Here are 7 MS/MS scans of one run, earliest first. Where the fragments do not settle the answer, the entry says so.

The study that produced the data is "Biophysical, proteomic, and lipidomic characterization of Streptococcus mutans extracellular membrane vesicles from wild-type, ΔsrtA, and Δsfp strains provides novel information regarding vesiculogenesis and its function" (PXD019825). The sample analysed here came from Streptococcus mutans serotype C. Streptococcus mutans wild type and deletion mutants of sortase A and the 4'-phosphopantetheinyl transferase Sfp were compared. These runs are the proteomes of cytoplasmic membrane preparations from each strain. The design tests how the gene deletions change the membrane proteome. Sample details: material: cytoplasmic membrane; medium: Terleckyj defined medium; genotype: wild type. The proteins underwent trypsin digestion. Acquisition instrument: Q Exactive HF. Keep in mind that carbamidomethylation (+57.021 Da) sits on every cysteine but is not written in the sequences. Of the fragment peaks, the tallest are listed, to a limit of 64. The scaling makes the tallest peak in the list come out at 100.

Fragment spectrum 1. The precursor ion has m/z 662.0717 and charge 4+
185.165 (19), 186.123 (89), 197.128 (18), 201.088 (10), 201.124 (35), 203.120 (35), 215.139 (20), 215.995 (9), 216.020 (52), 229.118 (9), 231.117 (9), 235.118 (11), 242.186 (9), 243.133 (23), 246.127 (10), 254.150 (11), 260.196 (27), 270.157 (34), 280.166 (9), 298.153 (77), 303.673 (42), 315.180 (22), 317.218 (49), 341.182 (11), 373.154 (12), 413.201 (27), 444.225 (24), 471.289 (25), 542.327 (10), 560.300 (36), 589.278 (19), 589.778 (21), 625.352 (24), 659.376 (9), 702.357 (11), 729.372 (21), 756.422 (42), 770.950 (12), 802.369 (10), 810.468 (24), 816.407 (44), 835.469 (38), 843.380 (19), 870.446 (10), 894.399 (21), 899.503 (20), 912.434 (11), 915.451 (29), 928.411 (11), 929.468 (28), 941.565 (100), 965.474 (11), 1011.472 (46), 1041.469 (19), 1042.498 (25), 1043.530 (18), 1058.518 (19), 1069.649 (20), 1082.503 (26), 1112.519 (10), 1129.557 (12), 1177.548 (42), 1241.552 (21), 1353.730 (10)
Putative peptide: HGKDFDIDVAINNYGDNPVGIQDK isolated at M+1, 0.40; HGKDFDIDVAIN(+0.98)NYGDNPVGIQDK, 0.10; HGKDFDIDVAINN(+0.98)YGDNPVGIQDK, 0.10; YSFTSMVVRSKDDSGIHSWSDIK, 0.05
Peaks accounted for, taking the likeliest candidate:
y7: 756.422
y5: 560.300
b8: 928.411

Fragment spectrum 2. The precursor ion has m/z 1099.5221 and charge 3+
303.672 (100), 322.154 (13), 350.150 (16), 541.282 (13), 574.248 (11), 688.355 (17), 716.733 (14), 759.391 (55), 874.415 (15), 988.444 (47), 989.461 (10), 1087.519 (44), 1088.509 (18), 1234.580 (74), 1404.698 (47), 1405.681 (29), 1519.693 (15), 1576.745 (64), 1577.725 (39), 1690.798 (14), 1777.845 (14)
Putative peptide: ESKN(+0.98)DPELGKYWASLGDGIFVNDAFGTAHR isolated at M+1, 0.45; ESKNDPELGKYWASLGDGIFVNDAFGTAHR isolated at M+2, 0.40; ESKNDPELGKYWASLGDGIFVN(+0.98)DAFGTAHR isolated at M+1, 0.05
The extra dalton could be deamidation or an isotope peak.
From protein: Phosphoglycerate kinase (pgk, Q8DVV2)
Peaks accounted for, taking the likeliest candidate:
y11: 1234.580
y15: 1576.745
y7: 759.391
y9: 988.444
y13: 1404.698
y10: 1087.519
y6: 688.355
internal YW: 350.150
b13: 1519.693
y8: 874.415
y5: 541.282
internal YW-CO: 322.154

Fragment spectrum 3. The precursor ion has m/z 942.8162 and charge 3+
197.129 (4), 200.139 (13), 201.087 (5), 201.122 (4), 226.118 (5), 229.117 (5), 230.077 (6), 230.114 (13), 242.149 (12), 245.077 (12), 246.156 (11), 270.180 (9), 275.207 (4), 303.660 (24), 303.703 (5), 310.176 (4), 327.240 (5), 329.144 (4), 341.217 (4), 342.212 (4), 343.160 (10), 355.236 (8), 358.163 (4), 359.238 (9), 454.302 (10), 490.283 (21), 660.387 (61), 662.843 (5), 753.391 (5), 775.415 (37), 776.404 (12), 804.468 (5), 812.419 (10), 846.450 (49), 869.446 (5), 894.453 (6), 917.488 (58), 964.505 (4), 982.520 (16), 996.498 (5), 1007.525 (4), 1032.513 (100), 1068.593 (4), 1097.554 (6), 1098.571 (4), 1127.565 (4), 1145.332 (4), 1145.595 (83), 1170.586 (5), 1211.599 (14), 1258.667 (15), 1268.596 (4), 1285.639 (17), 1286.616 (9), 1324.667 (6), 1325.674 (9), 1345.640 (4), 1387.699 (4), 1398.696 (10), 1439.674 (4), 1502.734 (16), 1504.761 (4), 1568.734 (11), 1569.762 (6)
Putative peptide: AKIENQQGIDNIDEIIDAADGIMIAR, 0.99
Molecular formula: C119H200N34O43S | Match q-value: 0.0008 | From protein: Pyruvate kinase (pyk, A0AAX1K3G1)
Peaks accounted for:
y10: 1032.513
y11: 1145.595
y6: 660.387
y9: 917.488
y8: 846.450
y7: 775.415
y4: 490.283
b9: 982.520
y14: 1502.734
y12: 1258.667
b11: 1211.599
b2: 200.139
internal DE: 245.077
b14: 1568.734
y2: 246.156
b7: 812.419
internal IDN: 343.160
y3: 359.238
b12 13C: 1325.674
b12: 1324.667
b10: 1097.554
internal DN: 230.077
internal ID: 229.117
b12^2: 662.843
b8: 869.446
y3-NH3: 342.212
internal IDE: 358.163
internal ID-CO: 201.122
y13: 1387.699
y21-NH3^2: 1127.565
b9-H2O: 964.505

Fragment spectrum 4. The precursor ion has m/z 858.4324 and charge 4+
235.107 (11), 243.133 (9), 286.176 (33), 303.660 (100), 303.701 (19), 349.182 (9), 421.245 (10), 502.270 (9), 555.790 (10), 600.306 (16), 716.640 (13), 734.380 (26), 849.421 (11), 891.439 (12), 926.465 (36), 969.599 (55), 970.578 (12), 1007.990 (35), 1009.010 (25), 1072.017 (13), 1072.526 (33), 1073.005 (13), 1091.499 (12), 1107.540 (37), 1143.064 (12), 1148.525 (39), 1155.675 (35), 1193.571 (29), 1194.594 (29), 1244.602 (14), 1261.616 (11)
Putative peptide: IVSQTTSNLTTAAQYAAIEALIGNQDTVEVMR and a sodium ion in place of a proton (+21.982 Da), position not fixed by the fragments, 0.40
Peaks accounted for:
y10: 1148.525
y20^2: 1107.540
y17^2: 926.465
y18^2: 1007.990
y19^2 13C: 1072.526
y22^2: 1193.571
y6: 734.380
y11-NH3: 1244.602
y19^2: 1072.017
y21^2: 1143.064
y9: 1091.499
y11: 1261.616
y7: 849.421

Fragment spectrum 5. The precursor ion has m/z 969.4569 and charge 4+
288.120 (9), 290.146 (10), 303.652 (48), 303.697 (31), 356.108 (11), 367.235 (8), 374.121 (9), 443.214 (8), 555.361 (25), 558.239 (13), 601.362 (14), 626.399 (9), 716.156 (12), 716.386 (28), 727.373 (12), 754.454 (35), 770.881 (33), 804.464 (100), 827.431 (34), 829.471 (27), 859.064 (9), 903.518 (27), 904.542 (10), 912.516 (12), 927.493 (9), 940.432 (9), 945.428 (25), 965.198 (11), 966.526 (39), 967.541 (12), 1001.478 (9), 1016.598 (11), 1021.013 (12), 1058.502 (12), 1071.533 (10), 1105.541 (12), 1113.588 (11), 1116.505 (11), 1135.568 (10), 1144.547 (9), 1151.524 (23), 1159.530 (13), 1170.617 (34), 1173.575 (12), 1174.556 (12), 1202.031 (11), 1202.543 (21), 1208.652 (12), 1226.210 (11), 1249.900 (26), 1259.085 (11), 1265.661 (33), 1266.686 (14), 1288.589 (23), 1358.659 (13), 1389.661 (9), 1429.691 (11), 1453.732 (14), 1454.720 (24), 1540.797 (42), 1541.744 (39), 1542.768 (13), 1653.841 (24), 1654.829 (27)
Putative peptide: KAAEESEEALTEALTGADMVFITAGMGGGSGTGAAPVIAR + a calcium ion in place of two protons (+37.947 Da) (site open), 0.40
Peaks accounted for:
y8: 754.454
y14: 1170.617
y5: 555.361
b9: 945.428
b14-H2O: 1454.720
y25^2: 1151.524
b12: 1288.589
y16: 1358.659
b11: 1159.530
y10: 912.516
b10: 1058.502
b24^2: 1259.085
prec-NH3^4: 965.198
b21^2: 1116.505
y13: 1113.588
y6: 626.399
internal EEAL: 443.214

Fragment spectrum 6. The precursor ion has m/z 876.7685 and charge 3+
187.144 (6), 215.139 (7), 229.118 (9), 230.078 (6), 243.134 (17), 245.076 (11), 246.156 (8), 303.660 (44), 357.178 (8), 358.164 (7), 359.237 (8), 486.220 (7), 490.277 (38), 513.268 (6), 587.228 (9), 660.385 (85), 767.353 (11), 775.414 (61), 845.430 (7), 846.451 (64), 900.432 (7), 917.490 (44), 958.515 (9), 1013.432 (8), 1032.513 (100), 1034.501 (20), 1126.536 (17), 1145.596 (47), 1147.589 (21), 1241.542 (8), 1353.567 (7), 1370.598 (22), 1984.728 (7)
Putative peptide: IEN(+0.98)QQGIDNIDEIIDAADGIMIAR, 0.55; IENQ(+0.98)QGIDNIDEIIDAADGIMIAR, 0.30
The site of the modification is ambiguous.
From protein: Pyruvate kinase (pyk, A0AAX1K3G1)
Peaks accounted for, taking the likeliest candidate:
y10: 1032.513
y6: 660.385
y8: 846.451
y7: 775.414
y11: 1145.596
y9: 917.490
y4: 490.277
b12: 1370.598
b2: 243.134
b10: 1126.536
internal EN(+0.98): 245.076
b7-NH3: 767.353
internal ID: 229.118
y2: 246.156
internal ADGI: 357.178
y3: 359.237
b3: 358.164
a2: 215.139
b4: 486.220
b12-NH3: 1353.567
internal DN: 230.078

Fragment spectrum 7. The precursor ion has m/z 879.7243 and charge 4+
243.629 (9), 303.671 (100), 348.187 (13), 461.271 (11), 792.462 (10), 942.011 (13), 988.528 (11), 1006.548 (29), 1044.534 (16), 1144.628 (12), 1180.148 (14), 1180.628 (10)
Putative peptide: AVAGFLLENEIAYIQ(+0.98)EAVDNPVRPFIAILGGSK, 0.70; AVAGFLLENEIAYIQEAVDN(+0.98)PVRPFIAILGGSK, 0.15
The site of the modification is ambiguous.
From protein: Phosphoglycerate kinase (pgk, Q8DVV2)
Peaks accounted for, taking the likeliest candidate:
y19^2: 1006.548
b10: 1044.534
y22^2: 1180.148
y4: 348.187
y18^2: 942.011
y21^2: 1144.628
y5: 461.271
y15^2: 792.462